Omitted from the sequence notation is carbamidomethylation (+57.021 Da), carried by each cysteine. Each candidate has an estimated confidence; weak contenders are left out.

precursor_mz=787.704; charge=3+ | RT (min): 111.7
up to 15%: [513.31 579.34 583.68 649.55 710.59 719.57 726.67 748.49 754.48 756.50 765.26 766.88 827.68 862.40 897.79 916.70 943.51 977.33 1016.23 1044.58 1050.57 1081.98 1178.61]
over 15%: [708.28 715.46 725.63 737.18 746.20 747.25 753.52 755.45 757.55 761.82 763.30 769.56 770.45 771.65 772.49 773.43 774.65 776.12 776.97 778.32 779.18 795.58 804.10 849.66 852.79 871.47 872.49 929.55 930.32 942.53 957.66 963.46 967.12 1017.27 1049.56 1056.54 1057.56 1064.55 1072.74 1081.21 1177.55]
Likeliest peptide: SITEQNVYEIQNAYENGFNK (probable)
Modified residues: none; Molecular formula: C103H153N27O37; Calculated monoisotopic mass: 2360.0921 Da; Share of listed intensity explained: 34%; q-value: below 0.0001; Residues whose order the peaks leave open: S1-I2, T3-V7, Y8-E9, N16-K20
Annotation: 746.20: b13++ | 871.47: y7+ | 772.49: b7+ | 1081.21: y18++ | 1056.54: y9+ | 872.49: y7+ isotope | 708.28: y6+ | 773.43: b7+ isotope | 795.58: y13++ | 755.45: b7-NH3+ | 1064.55: b9+ | 1057.56: y9+ isotope | 942.53: y8+ | 1177.55: b10+ | 579.34: y5+ | 827.68: b14++ | 710.59: b12++ | 649.55: y11++ | 1178.61: b10+ isotope

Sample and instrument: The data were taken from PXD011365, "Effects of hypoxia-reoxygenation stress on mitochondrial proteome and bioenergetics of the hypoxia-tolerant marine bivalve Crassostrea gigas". Sample organism: Magallana gigas. Sample details: material: gill mitochondria; extract: phosphoprotein-enriched mitochondrial proteins. The proteins were cleaved with trypsin. Fragmentation: CID. Expect fragment mass errors of up to 0.5 m/z.